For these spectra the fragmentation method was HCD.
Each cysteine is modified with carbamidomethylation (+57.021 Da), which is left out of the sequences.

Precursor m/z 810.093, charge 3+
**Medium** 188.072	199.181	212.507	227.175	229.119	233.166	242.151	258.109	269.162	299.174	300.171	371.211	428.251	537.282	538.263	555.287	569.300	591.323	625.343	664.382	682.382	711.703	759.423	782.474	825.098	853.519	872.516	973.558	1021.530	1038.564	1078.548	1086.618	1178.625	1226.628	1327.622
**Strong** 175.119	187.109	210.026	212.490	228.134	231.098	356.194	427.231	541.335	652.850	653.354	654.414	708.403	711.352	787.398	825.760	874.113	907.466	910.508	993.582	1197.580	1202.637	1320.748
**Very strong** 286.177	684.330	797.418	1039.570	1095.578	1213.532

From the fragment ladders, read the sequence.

Neutral precursor mass: 2427.257 Da, from m/z 810.093 at charge 3+.

y ions in order from the C-terminus, measured from water plus a proton (19.018):
y2 269.162: +250.144 = possibly H + L/I (order not shown)
y3 356.194: +87.032 = S
y4 427.231: +71.037 = A
y5 555.287: +128.056 = Q
y6 684.330: +129.043 = E
y7 797.418: +113.088 = L/I
y8 910.508: +113.090 = L/I
y9 1038.564: +128.056 = Q
y10 1095.578: +57.014 = G
y11 1226.628: +131.050 = M
From the last y ion to the intact peptide (MH+): 1201.64 = a gap, not read here

The b ions, taken from the N-terminus, build up from a proton (1.007):
b(n) 428.251: +427.244 = a gap, not read here
b(n) 541.335: +113.084 = L/I
b(n) 654.414: +113.079 = L/I
b(n) 782.474: +128.060 = Q
b(n) 853.519: +71.045 = A
b(n) 1039.570: +186.051 = possibly A + D, or E + G (order not shown)
b(n) 1202.637: +163.067 = Y

These singly charged ions give only part of the sequence: <gap 427.244>LLQA<gap 186.051>YMGQLLEQAS<gap 250.144>. Any L could be I.

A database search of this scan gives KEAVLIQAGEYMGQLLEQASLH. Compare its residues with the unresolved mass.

- KEAV: calculated 427.243, observed 427.244
- GE: calculated 186.064, observed 186.051
- LH: calculated 250.143, observed 250.144
Its calculated mass is 2427.247 Da, and the precursor gives 2427.257.

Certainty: 99%
What each peak is: {"269.16": "y2 +LH", "356.19": "y3 +S", "427.23": "y4 +A", "555.29": "y5 +Q", "684.33": "y6 +E", "797.42": "y7 +L", "910.51": "y8 +L", "1038.56": "y9 +Q", "1095.58": "y10 +G", "1226.63": "y11 +M", "428.25": "b4", "541.34": "b5 +L", "654.41": "b6 +I", "782.47": "b7 +Q", "853.52": "b8 +A", "1039.57": "b10 +GE", "1202.64": "b11 +Y", "537.28": "y5-H2O", "538.26": "y5-NH3", "1021.53": "y9-NH3", "1078.55": "y10-NH3", "199.18": "int LI-CO", "227.18": "int LI", "242.15": "int IQ", "258.11": "int EQ", "299.17": "int GQL"}